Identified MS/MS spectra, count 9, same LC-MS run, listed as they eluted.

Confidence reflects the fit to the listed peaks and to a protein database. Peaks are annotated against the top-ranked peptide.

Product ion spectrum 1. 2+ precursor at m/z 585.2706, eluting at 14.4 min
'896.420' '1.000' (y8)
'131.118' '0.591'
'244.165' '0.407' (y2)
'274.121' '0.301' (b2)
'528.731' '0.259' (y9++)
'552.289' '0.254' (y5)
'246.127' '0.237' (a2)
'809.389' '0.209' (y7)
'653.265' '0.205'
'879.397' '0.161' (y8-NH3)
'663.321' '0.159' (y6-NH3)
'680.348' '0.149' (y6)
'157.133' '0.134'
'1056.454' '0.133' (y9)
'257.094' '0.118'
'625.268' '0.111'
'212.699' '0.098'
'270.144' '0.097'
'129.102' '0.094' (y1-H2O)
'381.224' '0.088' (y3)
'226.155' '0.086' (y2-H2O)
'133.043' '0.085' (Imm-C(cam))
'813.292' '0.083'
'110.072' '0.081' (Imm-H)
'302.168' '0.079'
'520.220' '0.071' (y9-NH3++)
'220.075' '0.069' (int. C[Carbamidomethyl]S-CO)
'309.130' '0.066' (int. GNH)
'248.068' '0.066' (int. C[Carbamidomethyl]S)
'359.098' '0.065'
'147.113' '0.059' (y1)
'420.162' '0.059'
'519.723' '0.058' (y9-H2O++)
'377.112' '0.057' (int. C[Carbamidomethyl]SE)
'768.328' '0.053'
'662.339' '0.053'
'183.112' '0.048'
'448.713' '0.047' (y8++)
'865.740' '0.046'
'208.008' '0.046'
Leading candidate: LC[Carbamidomethyl]SEQGNHPK [0.99]
Calculated mass: 1168.5295 Da | Error: -2.4 ppm | Protein match: Myosin-11 (Myh11, O08638) | Observed mass: 1168.527 Da

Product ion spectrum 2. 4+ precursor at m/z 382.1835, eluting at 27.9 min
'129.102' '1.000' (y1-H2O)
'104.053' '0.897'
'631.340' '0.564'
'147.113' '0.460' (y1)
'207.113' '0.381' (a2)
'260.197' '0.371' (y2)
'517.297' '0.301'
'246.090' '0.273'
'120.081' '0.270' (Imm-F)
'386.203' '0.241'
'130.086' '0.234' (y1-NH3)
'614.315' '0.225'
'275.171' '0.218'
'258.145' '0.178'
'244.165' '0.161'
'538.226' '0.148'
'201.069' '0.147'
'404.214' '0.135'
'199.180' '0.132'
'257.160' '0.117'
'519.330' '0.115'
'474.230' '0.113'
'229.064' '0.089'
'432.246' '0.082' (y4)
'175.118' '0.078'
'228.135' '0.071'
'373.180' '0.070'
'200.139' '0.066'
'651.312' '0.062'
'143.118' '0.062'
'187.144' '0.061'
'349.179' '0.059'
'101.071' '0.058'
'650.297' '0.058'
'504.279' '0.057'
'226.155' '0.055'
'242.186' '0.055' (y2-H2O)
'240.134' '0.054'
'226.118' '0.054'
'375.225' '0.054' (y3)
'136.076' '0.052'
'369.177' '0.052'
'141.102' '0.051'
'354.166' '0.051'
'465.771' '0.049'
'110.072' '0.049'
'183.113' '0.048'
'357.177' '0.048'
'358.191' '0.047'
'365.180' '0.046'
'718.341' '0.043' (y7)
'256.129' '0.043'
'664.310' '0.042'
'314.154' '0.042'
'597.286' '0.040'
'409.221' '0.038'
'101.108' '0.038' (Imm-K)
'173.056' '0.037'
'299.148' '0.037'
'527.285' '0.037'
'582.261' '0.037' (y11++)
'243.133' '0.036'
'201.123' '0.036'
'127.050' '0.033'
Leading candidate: SFKDSDKDGNGDLK [0.90]
Calculated mass: 1524.7056 Da | Error: -0.5 ppm | Protein match: Amino acid transporter heavy chain SLC3A1 (Slc3a1, Q91WV7) | Observed mass: 1524.705 Da

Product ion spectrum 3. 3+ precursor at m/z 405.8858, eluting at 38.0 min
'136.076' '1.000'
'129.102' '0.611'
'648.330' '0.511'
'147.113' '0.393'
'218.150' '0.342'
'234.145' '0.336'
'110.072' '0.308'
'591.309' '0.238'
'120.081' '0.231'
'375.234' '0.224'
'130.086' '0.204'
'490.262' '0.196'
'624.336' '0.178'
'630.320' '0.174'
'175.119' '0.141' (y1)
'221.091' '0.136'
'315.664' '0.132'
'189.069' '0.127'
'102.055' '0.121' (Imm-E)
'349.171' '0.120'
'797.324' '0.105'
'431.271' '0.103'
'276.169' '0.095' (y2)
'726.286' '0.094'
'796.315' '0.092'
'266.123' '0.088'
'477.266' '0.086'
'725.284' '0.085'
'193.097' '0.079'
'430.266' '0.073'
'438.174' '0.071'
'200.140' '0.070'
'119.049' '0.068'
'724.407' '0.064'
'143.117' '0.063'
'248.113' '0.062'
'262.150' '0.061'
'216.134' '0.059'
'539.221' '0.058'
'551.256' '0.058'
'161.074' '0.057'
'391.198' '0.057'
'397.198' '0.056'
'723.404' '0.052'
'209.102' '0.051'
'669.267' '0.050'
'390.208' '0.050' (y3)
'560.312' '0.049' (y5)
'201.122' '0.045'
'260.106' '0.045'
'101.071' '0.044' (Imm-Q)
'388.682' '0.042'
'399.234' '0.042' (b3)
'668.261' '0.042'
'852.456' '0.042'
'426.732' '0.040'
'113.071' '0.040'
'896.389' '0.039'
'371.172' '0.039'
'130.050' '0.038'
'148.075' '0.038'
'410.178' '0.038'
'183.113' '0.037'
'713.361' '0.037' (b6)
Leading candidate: REIQEGLNTR [0.90]
Calculated mass: 1214.6367 Da | Error: -1.0 ppm | Protein match: V-type proton ATPase 116 kDa subunit a 2 (Atp6v0a2, P15920) | Observed mass: 1214.636 Da
Probably mixed in: VGAHGSEEGAVFKDSK, 4+, precursor 405.20. Ions: y1 147.113, y2 234.145, y3 349.171, y4 477.266, y5 624.336, y6 723.404

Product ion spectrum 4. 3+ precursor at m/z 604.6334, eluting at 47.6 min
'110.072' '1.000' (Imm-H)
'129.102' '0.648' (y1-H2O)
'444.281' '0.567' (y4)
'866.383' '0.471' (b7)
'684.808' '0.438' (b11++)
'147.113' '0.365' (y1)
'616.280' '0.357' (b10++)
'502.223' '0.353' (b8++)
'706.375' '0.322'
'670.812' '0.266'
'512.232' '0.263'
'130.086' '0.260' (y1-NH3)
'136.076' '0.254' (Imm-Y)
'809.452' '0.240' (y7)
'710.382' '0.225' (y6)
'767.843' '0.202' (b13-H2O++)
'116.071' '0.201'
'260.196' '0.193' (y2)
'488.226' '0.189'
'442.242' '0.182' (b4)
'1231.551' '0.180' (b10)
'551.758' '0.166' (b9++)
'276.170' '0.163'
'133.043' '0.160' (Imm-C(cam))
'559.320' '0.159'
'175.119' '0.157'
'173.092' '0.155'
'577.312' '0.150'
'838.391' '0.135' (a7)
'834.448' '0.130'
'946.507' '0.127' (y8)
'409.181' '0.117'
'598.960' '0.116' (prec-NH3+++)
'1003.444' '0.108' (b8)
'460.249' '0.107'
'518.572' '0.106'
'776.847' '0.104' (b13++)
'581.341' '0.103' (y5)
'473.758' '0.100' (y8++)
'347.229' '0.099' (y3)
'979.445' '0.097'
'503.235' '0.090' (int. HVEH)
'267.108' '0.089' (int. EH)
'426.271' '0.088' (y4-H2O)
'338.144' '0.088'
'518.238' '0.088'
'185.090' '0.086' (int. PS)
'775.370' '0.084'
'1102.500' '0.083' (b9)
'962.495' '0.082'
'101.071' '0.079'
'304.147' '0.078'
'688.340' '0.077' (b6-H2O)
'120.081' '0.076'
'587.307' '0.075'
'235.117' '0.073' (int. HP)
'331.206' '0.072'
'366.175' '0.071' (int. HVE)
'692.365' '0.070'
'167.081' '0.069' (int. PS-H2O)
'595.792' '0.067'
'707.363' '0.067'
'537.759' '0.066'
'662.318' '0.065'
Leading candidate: RGEVYTC[Carbamidomethyl]HVEHPSLK [0.99]
Calculated mass: 1810.8785 Da | Error: -0.0 ppm | Observed mass: 1810.878 Da

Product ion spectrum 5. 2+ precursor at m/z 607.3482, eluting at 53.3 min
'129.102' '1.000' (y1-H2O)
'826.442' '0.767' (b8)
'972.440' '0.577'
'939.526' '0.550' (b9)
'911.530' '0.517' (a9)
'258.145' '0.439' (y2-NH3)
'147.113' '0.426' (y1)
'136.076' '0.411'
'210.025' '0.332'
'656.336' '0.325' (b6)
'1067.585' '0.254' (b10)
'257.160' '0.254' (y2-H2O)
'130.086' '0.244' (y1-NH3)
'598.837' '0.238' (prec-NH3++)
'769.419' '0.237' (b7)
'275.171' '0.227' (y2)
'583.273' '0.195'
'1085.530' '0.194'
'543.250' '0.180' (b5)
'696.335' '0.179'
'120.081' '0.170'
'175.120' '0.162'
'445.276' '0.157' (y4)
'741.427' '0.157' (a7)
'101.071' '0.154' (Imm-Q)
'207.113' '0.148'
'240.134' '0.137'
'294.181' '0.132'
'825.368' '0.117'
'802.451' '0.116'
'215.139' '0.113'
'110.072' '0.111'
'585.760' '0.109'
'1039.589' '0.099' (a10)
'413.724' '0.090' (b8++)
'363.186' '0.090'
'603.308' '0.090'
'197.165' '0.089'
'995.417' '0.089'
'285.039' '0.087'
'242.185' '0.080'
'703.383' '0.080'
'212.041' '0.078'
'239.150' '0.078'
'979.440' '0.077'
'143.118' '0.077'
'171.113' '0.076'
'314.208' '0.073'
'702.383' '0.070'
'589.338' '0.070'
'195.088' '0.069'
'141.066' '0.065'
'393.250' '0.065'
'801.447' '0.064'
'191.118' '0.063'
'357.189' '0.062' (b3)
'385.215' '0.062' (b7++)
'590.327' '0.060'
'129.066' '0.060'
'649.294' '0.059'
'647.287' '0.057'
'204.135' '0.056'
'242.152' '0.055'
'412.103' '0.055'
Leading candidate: RAEGEIIGIQK [0.99]
Calculated mass: 1212.6826 Da | Error: -0.6 ppm | Protein match: Transmembrane protein 45B (Tmem45b, Q8VCZ2) | Observed mass: 1212.682 Da

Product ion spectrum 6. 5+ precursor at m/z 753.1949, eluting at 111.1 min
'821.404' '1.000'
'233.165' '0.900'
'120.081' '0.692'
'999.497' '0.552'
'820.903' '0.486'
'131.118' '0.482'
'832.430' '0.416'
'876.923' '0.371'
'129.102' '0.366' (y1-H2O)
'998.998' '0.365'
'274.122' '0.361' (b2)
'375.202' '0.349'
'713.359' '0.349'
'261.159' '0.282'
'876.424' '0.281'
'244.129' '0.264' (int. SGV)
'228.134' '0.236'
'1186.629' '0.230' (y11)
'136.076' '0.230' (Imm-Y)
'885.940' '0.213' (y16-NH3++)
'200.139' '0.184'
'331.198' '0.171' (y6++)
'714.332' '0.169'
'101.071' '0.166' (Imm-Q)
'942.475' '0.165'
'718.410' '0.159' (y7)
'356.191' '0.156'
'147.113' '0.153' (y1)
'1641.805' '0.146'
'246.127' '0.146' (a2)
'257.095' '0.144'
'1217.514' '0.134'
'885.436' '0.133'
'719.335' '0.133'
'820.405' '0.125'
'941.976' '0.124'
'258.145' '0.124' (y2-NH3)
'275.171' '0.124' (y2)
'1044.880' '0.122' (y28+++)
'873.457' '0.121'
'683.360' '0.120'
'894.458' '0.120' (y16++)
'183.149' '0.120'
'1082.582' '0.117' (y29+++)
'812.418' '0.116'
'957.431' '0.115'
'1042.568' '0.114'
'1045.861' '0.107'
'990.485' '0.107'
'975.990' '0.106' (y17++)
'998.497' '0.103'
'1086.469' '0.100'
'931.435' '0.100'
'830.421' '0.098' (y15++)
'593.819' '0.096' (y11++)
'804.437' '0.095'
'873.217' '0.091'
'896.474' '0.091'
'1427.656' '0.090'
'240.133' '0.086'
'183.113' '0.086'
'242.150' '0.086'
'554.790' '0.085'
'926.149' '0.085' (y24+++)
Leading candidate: LC[Carbamidomethyl]SGVLGTVVHGKVLQYYQESEKPEELGSVTVQK [0.90]
Calculated mass: 3760.9346 Da | Error: +0.9 ppm | Protein match: Mitochondrial carrier homolog 2 (Mtch2, Q791V5) | Observed mass: 3760.938 Da
Probably mixed in: YREVNGLPIMESNYFDPSK, 3+, precursor 753.70. Ions: b7 832.430, y8 957.431, b9 1042.568, y9 1086.469, y10 1217.514, y12 1427.656

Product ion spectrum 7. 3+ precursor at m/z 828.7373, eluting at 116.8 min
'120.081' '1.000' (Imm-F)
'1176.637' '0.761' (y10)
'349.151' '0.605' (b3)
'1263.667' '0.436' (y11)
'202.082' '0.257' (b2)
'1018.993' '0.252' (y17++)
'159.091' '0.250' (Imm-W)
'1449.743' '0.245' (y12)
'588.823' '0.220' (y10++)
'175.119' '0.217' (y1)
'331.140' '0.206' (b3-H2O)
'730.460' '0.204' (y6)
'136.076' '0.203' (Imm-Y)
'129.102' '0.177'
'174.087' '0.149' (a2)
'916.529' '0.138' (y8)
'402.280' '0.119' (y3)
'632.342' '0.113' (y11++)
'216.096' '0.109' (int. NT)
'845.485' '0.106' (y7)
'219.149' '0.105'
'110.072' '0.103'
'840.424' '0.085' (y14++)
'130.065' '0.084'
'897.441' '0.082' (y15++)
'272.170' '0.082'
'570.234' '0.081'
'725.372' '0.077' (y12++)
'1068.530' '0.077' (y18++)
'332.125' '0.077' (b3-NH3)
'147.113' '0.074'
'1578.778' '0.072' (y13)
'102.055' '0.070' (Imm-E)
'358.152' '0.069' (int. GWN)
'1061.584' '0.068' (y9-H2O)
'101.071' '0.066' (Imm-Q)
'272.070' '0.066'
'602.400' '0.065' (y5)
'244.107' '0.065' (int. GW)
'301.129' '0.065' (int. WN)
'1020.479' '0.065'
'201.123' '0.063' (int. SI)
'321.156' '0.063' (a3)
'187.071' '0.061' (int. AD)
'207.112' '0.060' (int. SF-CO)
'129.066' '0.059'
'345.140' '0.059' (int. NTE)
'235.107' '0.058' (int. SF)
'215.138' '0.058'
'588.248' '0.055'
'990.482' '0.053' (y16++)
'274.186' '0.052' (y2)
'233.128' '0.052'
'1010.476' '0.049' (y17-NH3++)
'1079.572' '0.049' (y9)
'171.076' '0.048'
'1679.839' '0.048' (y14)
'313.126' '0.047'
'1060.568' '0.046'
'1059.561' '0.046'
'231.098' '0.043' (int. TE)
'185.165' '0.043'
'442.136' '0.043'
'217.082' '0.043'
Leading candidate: NSFVGWNTEWSPYADQSIKVR [0.99]
Calculated mass: 2483.1870 Da | Error: +1.2 ppm | Protein match: Angiotensin-converting enzyme 2 (Ace2, Q8R0I0) | Observed mass: 2483.190 Da

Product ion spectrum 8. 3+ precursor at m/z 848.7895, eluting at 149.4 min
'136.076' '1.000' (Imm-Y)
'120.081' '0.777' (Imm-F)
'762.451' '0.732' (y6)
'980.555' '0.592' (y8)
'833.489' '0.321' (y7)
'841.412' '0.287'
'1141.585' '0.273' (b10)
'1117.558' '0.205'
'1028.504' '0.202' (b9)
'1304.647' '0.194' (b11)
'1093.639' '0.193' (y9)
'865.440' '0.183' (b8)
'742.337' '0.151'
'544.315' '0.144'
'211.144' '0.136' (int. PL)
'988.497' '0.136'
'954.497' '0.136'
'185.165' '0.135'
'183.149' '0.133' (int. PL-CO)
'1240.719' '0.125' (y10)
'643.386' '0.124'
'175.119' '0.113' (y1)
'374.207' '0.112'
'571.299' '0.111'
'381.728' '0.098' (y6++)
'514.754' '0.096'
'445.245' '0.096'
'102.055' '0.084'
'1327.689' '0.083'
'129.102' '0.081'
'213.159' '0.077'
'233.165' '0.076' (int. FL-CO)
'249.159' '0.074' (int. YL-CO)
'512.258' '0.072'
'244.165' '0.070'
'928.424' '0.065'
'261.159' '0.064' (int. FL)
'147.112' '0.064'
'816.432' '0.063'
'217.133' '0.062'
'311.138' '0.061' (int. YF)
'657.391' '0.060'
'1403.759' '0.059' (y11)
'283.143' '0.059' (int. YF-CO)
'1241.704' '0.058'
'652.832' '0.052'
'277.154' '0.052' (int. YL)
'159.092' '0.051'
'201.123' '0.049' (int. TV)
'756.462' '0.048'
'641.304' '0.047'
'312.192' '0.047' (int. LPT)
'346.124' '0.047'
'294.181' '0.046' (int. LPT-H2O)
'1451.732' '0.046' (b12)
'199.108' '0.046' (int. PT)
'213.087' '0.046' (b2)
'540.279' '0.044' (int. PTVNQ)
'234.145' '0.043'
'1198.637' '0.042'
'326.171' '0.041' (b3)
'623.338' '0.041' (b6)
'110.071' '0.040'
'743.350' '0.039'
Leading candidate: DPLPTVNQYLYFLFAPTLIYR [0.98]
Calculated mass: 2543.3464 Da | Error: +0.1 ppm | Protein match: Sterol O-acyltransferase 1 (Soat1, Q61263) | Observed mass: 2543.347 Da

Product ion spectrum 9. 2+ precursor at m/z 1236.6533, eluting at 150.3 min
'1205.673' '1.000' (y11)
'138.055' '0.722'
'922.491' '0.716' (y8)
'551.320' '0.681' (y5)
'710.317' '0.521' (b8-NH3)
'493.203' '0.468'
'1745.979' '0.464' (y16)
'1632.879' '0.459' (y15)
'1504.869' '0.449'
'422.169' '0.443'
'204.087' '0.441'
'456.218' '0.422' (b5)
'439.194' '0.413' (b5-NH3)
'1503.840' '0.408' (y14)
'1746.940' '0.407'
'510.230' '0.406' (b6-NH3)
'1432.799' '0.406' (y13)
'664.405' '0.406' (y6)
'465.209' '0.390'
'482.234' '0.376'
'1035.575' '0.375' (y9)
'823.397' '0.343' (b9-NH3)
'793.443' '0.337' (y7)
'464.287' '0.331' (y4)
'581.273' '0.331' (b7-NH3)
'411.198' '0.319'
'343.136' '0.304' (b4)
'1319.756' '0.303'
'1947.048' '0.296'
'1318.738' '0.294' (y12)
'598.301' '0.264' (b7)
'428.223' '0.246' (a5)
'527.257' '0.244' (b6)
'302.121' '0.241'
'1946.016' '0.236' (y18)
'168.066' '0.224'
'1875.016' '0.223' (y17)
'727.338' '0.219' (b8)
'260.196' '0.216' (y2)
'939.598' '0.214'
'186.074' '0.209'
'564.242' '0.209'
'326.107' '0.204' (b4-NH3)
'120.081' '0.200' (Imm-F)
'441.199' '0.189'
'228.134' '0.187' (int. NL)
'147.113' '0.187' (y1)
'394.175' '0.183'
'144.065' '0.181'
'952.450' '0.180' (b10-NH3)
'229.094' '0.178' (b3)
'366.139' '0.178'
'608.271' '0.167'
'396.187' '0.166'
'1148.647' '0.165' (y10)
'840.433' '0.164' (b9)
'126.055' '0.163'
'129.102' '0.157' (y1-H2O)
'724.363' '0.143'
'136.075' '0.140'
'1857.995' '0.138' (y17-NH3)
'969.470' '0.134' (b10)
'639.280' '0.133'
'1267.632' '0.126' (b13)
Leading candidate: GGNNLAAELEANLGLIEEISGFLK [0.99]
Calculated mass: 2471.2908 Da | Error: +0.5 ppm | Protein match: Insulin receptor (Insr, P15208) | Observed mass: 2471.292 Da

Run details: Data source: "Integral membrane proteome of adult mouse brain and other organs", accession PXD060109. In terms of species, the sample is from Mus musculus. The sample: genotype: wild type; material: intestine; extract: integral membrane fraction (carbonate-extracted); time: adult. Digested with trypsin.